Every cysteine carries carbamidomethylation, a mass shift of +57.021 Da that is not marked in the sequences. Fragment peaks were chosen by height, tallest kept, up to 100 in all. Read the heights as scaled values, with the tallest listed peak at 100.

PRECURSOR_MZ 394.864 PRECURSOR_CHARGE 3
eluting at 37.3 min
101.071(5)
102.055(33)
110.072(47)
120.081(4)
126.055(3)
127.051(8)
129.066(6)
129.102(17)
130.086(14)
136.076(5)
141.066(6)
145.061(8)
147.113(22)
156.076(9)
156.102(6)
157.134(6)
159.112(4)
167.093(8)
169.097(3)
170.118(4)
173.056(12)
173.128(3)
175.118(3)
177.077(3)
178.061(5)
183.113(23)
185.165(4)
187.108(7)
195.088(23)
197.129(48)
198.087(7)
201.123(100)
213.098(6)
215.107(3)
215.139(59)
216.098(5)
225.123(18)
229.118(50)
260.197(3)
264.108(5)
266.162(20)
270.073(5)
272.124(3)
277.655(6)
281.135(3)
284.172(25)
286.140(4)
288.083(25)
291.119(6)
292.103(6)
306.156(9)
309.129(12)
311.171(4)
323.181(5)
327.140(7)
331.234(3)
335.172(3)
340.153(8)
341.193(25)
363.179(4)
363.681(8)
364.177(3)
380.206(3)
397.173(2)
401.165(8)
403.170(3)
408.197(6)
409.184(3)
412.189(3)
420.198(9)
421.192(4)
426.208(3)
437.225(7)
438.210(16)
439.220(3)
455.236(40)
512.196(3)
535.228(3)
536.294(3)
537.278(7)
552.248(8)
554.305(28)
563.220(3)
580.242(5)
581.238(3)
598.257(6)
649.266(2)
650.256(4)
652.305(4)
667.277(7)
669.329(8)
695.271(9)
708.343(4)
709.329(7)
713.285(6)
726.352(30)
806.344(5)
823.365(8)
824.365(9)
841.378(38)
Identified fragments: 147.113: y1+ +K | 284.172: y2+ +H | 341.193: y3+ +G | 455.236: y4+ +N | 554.305: y5+ +V | 277.655: y5++ | 669.329: y6+ +D | 335.172: y6++ | 726.352: y7+ +G | 363.681: y7++ | 841.378: y8+ +D | 421.192: y8++ | 229.118: b2+ +VE | 129.102: y1-H2O+ | 130.086: y1-NH3+ | 266.162: y2-H2O+ | 323.181: y3-H2O+ | 437.225: y4-H2O+ | 438.210: y4-NH3+ | 537.278: y5-NH3+ | 652.305: y6-NH3+ | 708.343: y7-H2O+ | 709.329: y7-NH3+ | 823.365: y8-H2O+ | 412.189: y8-H2O++ | 439.220: b4-H2O+ | 201.123: a2+ | 145.061: internal DG-CO | 167.093: internal GH-CO | 173.056: internal DG | 195.088: internal GH | 272.124: internal GDV | 286.140: internal LDG | 288.083: internal DGD | 309.129: internal NGH | 401.165: internal LDGD | 408.197: internal VNGH | 102.055: imm(E) | 110.072: imm(H)
Leading candidate: VELDGDVNGHK
Confidence: almost certain
Competing matches: -
Mods: none
Elemental formula: C49H79N15O19
Monoisotopic mass: 1181.5677 Da
Share of listed intensity explained: 62%
Bonds covered: 9 of 10
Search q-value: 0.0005
Protein: Green fluorescent protein (GFP, P42212)
Taxon: Aequorea victoria
Precursor neutral mass: 1181.570 Da
Peptide ends: one end was not made by the enzyme

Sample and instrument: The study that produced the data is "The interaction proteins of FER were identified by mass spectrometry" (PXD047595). The biological source of the sample is Arabidopsis thaliana. Immunoprecipitation-mass spectrometry was used to identify proteins interacting with the receptor-like kinase FERONIA in Arabidopsis, using FER-GFP transgenic plants. A control pull-down was compared with FER-GFP pull-downs at 0 h and 6 h. Enzymatic digestion was performed using trypsin. Fragmentation: HCD; instrument: Q Exactive Plus.